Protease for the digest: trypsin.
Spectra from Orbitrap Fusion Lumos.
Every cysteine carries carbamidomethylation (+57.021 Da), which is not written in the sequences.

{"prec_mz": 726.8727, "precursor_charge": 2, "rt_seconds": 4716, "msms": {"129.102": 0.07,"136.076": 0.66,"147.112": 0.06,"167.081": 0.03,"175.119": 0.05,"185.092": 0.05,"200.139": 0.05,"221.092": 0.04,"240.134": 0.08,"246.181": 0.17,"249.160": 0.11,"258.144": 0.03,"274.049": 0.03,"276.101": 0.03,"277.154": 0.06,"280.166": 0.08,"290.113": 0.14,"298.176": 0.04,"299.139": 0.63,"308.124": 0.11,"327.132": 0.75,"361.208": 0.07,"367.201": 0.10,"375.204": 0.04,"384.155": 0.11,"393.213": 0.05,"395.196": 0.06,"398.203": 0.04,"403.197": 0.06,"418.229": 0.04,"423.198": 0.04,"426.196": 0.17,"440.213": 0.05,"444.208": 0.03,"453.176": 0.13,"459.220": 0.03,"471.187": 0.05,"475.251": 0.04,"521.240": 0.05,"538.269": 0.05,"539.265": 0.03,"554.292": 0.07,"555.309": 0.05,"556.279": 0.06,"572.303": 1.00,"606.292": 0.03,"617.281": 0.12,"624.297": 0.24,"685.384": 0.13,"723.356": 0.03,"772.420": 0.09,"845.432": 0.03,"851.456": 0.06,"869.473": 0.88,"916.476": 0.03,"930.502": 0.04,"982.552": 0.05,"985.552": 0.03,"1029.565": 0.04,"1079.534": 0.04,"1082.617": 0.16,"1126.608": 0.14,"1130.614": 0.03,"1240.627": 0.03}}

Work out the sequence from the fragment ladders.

Taking the precursor at m/z 726.8727 with its charge of 2+, we get a neutral mass of 1451.731 Da.

Reading from the C-terminal end, the y series starts at water plus a proton (19.018):
y1 147.112: +128.094 = K
y2 246.181: +99.069 = V
y3 361.208: +115.027 = perhaps D
y4 418.229: +57.021 = G
y5 475.251: +57.022 = G
y6 572.303: +97.052 = P
y7 685.384: +113.081 = L/I
y8 772.420: +87.036 = S
y9 869.473: +97.053 = P
y10 982.552: +113.079 = L/I
y12 1126.608: +144.056 = perhaps G + S (order unknown)
From: last y ion; to: whole peptide (MH+); difference: 326.13 = perhaps Y + Y

Reading from the N-terminal end, the b series starts at a proton (1.007):
b2 327.132: +326.125 = perhaps Y + Y
b3 384.155: +57.023 = G
b4 471.187: +87.032 = S

So far the sequence reads (326.125 Da)GSLPSLPGG(115.027 Da)VK, with masses in place of the unread parts. Read L as L or I.

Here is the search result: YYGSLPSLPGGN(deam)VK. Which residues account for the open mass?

Gap 326.125 -> YY (326.127)
Gap 115.027 -> N(deam) (115.027)
Its calculated mass is 1451.730 Da, and the precursor gives 1451.731.

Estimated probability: 0.99
Matched peaks:
| m/z | ion |
|---|---|
| 147.112 | y1 |
| 246.181 | y2 |
| 361.208 | y3 |
| 418.229 | y4 |
| 475.251 | y5 |
| 572.303 | y6 |
| 685.384 | y7 |
| 772.420 | y8 |
| 869.473 | y9 |
| 982.552 | y10 |
| 1126.608 | y12 |
| 327.132 | b2 |
| 384.155 | b3 |
| 471.187 | b4 |
| 129.102 | y1-H2O |
| 851.456 | y9-H2O |
| 453.176 | b4-H2O |
| 299.139 | a2 |
| 167.081 | PS-H2O internal |
| 185.092 | PS internal |
| 221.092 | YG internal |
| 240.134 | GSL-H2O internal |
| 258.144 | GSL internal |
| 280.166 | SLP-H2O internal |
| 290.113 | YGS-H2O internal |
| 298.176 | SLP internal |
| 308.124 | YGS internal |
| 426.196 | PGGN(deam)V internal |
| 136.076 | immonium Y |